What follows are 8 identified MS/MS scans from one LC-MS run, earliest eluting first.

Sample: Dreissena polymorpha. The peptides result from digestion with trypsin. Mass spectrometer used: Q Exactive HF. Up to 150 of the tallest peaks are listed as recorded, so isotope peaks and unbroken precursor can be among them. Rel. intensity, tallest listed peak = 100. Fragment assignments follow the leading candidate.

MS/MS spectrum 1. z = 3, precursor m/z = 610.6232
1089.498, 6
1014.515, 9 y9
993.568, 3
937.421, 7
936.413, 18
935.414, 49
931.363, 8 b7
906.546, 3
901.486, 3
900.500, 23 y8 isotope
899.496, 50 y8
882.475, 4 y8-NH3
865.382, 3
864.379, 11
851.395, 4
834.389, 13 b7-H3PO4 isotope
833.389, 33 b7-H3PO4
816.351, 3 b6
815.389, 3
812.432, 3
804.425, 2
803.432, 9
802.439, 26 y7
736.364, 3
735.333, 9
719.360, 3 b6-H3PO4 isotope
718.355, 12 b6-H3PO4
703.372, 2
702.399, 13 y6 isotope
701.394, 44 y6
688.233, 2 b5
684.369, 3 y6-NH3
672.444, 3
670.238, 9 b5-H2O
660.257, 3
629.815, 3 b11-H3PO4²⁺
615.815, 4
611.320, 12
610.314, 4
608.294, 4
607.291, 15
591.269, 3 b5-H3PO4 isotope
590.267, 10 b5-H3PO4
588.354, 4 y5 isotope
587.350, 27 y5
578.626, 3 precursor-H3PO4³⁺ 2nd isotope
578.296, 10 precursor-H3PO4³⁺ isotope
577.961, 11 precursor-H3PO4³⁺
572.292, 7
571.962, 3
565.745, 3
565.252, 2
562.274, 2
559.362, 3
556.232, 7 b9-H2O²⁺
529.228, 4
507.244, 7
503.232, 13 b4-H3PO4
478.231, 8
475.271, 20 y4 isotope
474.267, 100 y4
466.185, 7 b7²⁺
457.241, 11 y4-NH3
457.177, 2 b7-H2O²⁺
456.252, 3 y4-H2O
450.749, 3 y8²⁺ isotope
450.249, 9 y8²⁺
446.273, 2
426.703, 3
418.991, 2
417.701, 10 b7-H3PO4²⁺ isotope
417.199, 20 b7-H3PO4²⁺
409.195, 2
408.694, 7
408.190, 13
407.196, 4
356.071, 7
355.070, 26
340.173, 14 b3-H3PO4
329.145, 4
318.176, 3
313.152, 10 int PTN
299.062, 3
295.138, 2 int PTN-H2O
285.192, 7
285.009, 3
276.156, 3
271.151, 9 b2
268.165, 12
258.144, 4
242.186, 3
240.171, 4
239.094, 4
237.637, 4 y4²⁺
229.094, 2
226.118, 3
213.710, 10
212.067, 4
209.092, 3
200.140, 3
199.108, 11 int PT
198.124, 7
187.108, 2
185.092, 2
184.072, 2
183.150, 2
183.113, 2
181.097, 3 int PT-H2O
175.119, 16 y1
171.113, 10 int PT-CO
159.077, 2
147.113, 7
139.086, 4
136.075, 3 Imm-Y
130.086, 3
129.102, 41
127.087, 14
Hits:
1. RNS[+79.9663]YSKDPTNLPTTR - almost certain, 98%
Calculated monoisotopic mass: 1828.8469 Da | Taxon: Dreissena polymorpha

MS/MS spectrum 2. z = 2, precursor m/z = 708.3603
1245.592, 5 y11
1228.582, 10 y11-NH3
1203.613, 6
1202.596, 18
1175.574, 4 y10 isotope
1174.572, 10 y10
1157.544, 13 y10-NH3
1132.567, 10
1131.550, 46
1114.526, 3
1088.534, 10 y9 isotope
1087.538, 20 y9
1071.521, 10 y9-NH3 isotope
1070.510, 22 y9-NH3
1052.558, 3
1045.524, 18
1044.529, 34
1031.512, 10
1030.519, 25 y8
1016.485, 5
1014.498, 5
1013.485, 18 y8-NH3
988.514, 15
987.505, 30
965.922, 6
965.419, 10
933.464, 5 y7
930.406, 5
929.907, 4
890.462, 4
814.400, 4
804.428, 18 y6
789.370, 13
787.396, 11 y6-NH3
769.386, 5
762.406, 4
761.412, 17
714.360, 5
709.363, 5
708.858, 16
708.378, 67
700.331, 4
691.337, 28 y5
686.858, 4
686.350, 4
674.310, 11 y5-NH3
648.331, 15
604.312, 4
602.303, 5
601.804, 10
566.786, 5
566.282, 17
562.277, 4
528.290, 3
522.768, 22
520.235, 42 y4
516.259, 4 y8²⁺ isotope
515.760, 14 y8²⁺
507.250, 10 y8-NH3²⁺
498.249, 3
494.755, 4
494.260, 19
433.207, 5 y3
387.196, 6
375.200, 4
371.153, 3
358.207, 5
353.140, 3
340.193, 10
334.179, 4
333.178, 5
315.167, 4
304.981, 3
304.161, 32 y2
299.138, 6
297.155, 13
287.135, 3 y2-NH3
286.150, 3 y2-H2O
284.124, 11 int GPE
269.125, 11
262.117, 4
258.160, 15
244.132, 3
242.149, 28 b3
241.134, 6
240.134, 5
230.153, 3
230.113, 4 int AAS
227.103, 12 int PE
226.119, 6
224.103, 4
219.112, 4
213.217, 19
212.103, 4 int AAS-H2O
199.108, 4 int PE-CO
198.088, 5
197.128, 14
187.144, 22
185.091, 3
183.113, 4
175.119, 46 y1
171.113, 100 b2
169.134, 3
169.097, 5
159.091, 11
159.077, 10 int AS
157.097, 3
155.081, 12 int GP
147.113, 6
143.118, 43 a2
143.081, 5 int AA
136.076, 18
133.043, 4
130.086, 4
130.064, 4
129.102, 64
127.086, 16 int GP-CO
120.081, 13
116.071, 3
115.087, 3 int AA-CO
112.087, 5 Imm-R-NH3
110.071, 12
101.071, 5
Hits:
1. VAASGPELK[+43.0058]SEER - highly likely, 90%
Calculated monoisotopic mass: 1414.7052 Da | Taxon: Dreissena polymorpha

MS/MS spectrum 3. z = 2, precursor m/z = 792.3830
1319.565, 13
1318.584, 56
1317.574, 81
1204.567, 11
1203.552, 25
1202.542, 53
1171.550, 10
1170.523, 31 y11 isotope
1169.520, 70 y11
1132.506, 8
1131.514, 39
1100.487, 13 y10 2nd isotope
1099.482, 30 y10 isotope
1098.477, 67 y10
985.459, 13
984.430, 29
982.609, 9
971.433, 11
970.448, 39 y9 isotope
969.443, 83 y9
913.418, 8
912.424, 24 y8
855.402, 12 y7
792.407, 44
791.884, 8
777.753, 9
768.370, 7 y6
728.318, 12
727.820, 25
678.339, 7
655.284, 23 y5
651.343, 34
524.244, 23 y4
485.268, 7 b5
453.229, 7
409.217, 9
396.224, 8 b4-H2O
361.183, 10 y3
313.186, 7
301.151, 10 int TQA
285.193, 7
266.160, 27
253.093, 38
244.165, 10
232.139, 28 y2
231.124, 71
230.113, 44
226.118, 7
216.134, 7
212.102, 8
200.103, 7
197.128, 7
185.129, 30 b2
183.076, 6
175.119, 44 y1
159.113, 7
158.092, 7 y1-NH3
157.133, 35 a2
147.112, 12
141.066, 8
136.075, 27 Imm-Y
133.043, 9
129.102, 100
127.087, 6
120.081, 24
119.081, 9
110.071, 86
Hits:
1. ALTQAEGGSIMYEGR via the M+1 peak - almost certain, 99%
Calculated monoisotopic mass: 1581.7457 Da | Taxon: Dreissena polymorpha

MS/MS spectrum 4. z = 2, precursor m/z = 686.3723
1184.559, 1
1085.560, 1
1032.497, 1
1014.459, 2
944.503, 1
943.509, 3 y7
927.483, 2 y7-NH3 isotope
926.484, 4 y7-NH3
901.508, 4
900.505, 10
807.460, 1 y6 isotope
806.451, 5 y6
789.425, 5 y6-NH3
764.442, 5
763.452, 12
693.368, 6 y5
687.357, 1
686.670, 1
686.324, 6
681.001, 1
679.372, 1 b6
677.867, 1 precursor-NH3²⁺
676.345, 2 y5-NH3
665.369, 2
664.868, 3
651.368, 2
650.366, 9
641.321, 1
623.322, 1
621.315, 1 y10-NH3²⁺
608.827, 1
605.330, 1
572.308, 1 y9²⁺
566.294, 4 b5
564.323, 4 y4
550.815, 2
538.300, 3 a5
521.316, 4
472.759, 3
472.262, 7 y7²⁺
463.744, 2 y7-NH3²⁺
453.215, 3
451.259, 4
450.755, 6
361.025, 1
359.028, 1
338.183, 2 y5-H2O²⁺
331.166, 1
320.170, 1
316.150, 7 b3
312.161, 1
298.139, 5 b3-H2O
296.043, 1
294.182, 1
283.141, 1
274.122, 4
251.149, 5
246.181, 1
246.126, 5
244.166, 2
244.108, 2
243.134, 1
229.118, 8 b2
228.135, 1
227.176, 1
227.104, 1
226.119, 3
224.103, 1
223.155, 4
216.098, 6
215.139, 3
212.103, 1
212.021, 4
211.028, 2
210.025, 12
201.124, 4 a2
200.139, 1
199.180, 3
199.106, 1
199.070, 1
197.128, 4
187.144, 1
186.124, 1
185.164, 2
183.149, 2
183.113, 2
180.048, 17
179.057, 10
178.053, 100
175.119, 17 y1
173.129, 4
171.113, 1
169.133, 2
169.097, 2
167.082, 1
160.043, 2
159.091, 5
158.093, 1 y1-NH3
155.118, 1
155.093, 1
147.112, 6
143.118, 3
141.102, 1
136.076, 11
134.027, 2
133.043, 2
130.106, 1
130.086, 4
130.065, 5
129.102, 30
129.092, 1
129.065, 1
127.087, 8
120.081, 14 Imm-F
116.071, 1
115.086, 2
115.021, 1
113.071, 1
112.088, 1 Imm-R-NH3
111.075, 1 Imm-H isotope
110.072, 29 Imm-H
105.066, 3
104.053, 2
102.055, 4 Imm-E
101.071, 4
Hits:
1. IDSLHLEFAK[+43.0058]R - highly likely, 85%
2. another sequence or form - less likely, 15%
Calculated monoisotopic mass: 1370.7306 Da | Taxon: Dreissena polymorpha

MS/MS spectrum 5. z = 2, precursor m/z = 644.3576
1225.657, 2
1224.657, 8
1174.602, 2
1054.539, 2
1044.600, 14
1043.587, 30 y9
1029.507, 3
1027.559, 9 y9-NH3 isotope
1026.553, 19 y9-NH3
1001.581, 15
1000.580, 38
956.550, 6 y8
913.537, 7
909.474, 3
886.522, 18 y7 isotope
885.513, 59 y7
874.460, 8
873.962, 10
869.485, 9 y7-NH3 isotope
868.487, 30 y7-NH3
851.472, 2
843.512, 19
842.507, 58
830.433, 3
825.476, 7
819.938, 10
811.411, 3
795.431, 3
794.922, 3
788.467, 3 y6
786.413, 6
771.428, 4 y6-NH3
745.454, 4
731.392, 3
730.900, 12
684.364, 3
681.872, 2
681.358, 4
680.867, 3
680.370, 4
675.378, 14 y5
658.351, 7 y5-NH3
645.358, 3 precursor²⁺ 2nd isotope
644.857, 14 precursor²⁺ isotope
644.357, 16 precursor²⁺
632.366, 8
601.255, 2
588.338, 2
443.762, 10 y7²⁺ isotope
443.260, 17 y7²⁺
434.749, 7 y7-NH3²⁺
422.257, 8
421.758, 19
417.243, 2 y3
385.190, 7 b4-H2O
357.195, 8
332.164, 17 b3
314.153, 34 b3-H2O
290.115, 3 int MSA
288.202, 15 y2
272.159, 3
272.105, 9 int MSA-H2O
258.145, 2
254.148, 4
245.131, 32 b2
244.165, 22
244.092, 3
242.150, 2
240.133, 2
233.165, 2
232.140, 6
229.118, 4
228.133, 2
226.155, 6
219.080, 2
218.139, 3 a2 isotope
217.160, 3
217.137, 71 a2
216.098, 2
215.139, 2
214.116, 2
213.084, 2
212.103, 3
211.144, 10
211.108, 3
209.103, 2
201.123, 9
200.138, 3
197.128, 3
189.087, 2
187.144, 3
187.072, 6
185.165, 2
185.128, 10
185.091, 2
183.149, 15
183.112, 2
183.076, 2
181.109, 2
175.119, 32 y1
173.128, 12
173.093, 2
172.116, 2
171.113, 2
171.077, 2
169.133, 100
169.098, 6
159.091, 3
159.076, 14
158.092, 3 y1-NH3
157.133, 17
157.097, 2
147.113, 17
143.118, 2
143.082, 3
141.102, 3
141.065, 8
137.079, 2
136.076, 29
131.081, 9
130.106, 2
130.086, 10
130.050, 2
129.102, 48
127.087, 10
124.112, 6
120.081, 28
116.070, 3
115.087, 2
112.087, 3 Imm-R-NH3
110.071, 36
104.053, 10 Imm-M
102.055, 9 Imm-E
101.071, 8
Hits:
1. LMSAPLSK[+43.0058]ELR - highly likely, 90%
Calculated monoisotopic mass: 1286.7017 Da | Taxon: Dreissena polymorpha

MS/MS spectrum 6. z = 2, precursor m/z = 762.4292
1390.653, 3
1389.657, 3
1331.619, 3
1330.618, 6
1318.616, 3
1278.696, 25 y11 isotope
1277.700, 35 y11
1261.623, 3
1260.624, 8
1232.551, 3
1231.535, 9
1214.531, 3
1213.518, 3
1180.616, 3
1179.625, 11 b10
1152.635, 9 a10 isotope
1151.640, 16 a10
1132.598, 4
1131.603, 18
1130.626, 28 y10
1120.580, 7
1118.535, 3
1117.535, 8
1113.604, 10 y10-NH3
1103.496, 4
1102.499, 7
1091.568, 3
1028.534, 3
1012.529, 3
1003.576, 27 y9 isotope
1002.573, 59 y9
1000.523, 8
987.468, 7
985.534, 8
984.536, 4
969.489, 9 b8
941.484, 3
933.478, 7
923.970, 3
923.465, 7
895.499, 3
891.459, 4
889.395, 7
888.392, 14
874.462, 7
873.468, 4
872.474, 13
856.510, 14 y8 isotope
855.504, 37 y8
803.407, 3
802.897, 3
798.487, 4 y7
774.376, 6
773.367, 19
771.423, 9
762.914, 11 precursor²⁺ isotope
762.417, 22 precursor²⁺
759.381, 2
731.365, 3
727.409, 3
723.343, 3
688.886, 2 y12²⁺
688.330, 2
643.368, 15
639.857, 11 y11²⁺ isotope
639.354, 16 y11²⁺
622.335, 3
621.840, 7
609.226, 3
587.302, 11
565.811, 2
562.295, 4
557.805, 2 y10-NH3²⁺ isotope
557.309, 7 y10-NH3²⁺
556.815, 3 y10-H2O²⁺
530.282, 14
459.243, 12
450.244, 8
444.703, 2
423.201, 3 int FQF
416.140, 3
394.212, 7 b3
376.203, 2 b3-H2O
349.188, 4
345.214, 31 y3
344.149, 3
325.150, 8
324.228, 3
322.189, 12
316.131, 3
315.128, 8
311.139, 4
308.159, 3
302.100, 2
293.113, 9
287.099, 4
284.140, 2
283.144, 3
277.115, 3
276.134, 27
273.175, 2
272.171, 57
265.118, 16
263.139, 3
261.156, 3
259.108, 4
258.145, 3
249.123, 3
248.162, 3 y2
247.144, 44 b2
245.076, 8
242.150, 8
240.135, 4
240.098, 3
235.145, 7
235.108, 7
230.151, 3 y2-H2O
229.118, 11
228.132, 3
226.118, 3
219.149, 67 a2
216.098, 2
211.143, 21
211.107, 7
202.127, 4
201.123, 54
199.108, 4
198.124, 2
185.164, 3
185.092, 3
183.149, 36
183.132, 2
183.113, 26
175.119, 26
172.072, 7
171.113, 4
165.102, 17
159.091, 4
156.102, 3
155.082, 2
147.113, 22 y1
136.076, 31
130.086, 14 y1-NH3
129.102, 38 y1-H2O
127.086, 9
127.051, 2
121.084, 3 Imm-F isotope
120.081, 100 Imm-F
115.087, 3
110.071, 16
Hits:
1. FVFQFGSRPLPTK - highly likely, 90%
Calculated monoisotopic mass: 1522.8296 Da

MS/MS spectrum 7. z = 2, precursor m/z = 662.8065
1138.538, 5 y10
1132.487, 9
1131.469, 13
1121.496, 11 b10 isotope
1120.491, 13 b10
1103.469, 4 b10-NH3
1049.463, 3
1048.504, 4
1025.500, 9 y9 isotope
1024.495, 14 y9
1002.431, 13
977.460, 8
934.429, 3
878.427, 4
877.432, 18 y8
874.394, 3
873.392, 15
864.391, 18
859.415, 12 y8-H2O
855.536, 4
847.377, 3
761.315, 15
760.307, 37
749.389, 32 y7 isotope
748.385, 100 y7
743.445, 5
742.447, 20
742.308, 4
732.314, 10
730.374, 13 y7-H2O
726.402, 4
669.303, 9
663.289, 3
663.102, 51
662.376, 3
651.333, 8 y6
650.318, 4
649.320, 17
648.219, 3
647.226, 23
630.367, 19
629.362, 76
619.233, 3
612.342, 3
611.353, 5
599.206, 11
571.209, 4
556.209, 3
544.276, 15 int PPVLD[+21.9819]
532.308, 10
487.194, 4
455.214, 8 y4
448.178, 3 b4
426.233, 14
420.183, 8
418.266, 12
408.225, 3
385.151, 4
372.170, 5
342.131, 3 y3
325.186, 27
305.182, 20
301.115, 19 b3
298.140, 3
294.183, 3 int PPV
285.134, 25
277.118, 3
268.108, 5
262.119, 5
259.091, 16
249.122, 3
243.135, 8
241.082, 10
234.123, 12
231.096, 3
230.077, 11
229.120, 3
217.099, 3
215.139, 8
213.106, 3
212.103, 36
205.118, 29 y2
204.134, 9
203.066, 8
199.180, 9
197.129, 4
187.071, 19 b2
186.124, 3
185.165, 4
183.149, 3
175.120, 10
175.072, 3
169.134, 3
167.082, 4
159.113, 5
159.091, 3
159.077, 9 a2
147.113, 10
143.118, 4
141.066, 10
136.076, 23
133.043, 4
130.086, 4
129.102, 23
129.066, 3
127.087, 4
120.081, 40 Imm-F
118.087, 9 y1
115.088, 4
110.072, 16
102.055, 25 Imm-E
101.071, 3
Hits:
1. ADNFEPPVLDSV plus a sodium ion in place of a proton (+21.982 Da), site not determined - highly likely, 90%
Taxon: Dreissena polymorpha

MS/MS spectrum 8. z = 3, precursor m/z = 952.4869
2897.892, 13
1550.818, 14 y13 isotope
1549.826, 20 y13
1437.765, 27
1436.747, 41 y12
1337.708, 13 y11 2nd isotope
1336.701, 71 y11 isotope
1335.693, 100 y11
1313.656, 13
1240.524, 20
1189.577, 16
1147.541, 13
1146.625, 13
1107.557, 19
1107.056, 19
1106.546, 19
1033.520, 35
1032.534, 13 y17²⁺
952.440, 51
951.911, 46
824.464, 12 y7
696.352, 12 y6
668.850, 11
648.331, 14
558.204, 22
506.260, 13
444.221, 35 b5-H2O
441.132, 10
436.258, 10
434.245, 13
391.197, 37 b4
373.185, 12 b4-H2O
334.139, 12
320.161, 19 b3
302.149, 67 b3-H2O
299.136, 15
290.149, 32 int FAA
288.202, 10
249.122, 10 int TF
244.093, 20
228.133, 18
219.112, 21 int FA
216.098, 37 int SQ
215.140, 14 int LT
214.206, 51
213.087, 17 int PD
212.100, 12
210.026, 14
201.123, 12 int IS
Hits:
1. ATFAAISQTYSYLTPDLWKETAFTK via the M+2 peak - highly likely, 90%
Calculated monoisotopic mass: 2852.4273 Da